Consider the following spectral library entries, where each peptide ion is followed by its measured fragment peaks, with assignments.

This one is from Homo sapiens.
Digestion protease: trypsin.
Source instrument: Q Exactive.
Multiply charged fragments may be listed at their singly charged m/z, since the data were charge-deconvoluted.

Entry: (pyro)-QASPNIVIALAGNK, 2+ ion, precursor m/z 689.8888
183.113|4
183.149|4
184.108|11
185.092|4
185.128|17
185.165|5
187.144|8
195.113|4
199.107|5
199.180|5
200.139|6
201.123|13
207.112|3
211.144|4
212.103|100
213.086|5
213.160|17
215.138|5
216.098|4
217.135|3
226.119|12
227.103|5
227.175|10
228.134|6
231.113|32
233.163|4
242.150|4 int. LAG
244.129|6 y2-NH3
249.124|5
261.156|12 y2
280.166|30
283.141|13
284.197|10 int. VIA
297.193|15
299.136|20 int. SPN
311.172|4
314.171|4
318.178|33 y3
321.157|5
325.188|30 int. PNI
330.181|23
331.234|4
372.188|4 y4-NH3
379.235|16
389.215|48 y4
436.184|10
460.233|95
463.192|5 b5-H2O
481.206|20 b5
502.301|20 y5
549.267|6
566.291|4 a6
573.336|43 y6
575.264|23
593.312|6
594.291|41 b6
600.874|3
602.860|4
660.385|6
672.314|37
686.420|59 y7
785.496|62 y8
898.574|9 y9
917.472|12
Estimated probability: 99%